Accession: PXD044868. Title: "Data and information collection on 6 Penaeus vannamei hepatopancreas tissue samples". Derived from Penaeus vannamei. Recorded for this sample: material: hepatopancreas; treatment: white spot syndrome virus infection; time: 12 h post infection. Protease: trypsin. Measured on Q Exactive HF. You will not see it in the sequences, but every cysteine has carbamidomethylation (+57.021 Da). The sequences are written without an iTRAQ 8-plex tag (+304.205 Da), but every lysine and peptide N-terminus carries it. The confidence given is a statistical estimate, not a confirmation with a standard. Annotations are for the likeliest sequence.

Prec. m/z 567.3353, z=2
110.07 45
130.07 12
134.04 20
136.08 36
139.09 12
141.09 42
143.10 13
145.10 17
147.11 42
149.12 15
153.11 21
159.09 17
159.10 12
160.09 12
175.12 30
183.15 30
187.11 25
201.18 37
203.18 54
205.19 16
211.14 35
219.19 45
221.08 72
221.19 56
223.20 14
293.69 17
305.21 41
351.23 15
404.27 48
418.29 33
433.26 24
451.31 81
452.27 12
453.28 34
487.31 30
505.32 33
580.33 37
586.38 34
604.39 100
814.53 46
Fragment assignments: y1 +D (134.04) | y2 +S (221.08) | b1 +V (404.27) | b2 +T (505.32) | b3 +V (604.39) | b5 +PI (814.53) | b2-H2O (487.31) | b3-H2O (586.38)
First choice: VTVPIVSD (secure)
Formula: C44[13C]7H88N11[15N]O16
Theoretical neutral mass: 1132.6646 Da
Precursor mass error: -7.6 ppm
Matched intensity: 29%
Bond coverage: 6 of 7
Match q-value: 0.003
Measured neutral mass: 1132.656 Da
Cleavage: one end was not made by the enzyme
Stretches of unproven order: P4-I5